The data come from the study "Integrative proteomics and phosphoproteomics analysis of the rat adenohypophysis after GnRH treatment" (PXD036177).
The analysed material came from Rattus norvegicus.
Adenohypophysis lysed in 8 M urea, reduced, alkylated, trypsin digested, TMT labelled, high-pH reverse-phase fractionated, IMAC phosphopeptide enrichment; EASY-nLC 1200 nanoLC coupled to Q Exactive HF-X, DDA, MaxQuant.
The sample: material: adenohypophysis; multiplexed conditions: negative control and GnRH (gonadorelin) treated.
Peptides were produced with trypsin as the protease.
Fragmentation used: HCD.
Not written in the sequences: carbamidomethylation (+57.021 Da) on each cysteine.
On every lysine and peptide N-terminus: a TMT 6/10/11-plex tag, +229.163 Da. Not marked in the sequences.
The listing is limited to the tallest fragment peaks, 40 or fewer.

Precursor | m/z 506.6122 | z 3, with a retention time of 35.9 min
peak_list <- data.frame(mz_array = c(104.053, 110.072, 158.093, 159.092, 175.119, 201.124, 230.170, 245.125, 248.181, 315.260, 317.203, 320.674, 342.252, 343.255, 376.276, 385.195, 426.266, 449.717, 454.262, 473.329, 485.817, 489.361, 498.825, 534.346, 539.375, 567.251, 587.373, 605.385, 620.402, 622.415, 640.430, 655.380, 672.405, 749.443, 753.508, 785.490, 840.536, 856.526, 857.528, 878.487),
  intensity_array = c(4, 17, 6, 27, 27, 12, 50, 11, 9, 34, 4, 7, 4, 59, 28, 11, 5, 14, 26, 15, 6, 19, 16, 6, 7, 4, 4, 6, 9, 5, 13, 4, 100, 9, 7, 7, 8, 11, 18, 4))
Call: SHWEEMLK (99%)
Precursor error: +2.2 ppm
Backbone bonds with an ion: 7 of 7
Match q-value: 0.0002
Protein match: Synaptotagmin-13 (Syt13, Q925B5)
Protein's organism: Rattus norvegicus
Measured neutral mass: 1516.815 Da
Annotation:
| m/z | ion |
|---|---|
| 376.28 | y1 |
| 489.36 | y2 |
| 620.40 | y3 |
| 749.44 | y4 |
| 878.49 | y5 |
| 317.20 | b1 |
| 454.26 | b2 |
| 320.67 | b3 2+ |
| 385.20 | b4 2+ |
| 449.72 | b5 2+ |
| 426.27 | a2 |
| 104.05 | immonium M |
| 110.07 | immonium H |
| 159.09 | immonium W |
| 230.17 | cleaved tag |